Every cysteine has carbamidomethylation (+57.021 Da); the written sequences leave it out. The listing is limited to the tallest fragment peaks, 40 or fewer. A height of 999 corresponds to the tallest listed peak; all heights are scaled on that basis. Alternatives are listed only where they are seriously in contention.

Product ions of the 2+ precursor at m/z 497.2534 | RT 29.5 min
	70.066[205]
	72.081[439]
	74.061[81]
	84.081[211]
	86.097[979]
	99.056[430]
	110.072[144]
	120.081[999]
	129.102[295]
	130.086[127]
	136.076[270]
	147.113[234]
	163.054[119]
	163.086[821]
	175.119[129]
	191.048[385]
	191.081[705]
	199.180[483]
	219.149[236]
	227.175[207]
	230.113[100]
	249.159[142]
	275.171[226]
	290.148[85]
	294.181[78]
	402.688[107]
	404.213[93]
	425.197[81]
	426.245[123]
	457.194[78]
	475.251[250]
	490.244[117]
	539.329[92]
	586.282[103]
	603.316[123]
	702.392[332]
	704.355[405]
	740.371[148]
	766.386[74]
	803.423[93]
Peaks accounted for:
* 147.113 = y1+
* 275.171 = y3+
* 404.213 = y4+
* 475.251 = y5+
* 704.355 = y7+
* 803.423 = y8+
* 191.081 = b1+
* 290.148 = b2+
* 129.102 = y1-H2O+
* 130.086 = y1-NH3+
* 586.282 = y6-NH3+
* 163.086 = a1+
* 230.113 = internal-TQ
* 72.081 = V immonium
* 74.061 = T immonium
* 84.081 = K-NH3 immonium
* 120.081 = F immonium
Peptide: [+43.0058]-FVTQAEGAK (99%)
Mods: carbamylation on the N-terminus
Mass error: -0.5 ppm
Source protein: Apolipoprotein B-100 (APOB, P04114)
Location: 1035-1043
Precursor neutral mass: 992.492 Da
Residues whose order the peaks leave open: T3-Q4, G7-A8

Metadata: The sample was prepared from Homo sapiens. Sample details: material: lung tissue; clinical group: adjacent non-tumor lung; method: label-free LC-MS/MS, Q Exactive, basic reversed-phase fractionation; fraction: bRPLC fraction 01. Protein cleavage by trypsin. Fragmentation type: HCD.